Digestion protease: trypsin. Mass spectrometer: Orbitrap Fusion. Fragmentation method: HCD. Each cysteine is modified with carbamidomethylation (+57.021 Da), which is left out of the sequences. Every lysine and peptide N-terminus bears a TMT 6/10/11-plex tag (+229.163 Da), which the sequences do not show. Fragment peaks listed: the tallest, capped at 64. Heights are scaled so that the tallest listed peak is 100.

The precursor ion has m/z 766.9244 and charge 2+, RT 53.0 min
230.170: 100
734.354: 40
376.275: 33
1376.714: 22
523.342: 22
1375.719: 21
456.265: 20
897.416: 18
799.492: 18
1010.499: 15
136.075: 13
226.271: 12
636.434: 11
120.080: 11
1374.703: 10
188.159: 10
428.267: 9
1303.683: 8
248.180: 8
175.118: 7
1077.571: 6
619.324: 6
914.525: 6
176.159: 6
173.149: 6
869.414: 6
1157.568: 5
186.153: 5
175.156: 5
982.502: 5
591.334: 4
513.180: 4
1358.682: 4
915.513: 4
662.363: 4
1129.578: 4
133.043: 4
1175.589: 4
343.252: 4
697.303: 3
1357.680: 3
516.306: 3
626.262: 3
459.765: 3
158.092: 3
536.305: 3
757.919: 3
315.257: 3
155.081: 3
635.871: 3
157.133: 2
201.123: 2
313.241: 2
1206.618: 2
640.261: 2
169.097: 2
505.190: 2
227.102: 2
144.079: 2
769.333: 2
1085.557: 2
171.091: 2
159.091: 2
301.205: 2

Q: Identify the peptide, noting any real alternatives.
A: PEYDYLFK
Match probability: 0.99
Close rivals: none close

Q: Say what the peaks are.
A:
120.080 → imm F
136.075 → imm Y
230.170 → whole tag
376.275 → y1
428.267 → a2
456.265 → b2
523.342 → y2
591.334 → a3
619.324 → b3
636.434 → y3
734.354 → b4
757.919 → precursor-18^2
799.492 → y4
897.416 → b5
914.525 → y5
982.502 → a6
1010.499 → b6
1077.571 → y6
1129.578 → a7
1157.568 → b7
1206.618 → y7

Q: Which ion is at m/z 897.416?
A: For m/z 897.416, the assignment is b5: the first 5 residues (PEYDY), charge 1+.

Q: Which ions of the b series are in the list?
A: b2, b3, b4, b5, b6 and b7.

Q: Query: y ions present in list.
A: y1, y2, y3, y4, y5, y6 and y7.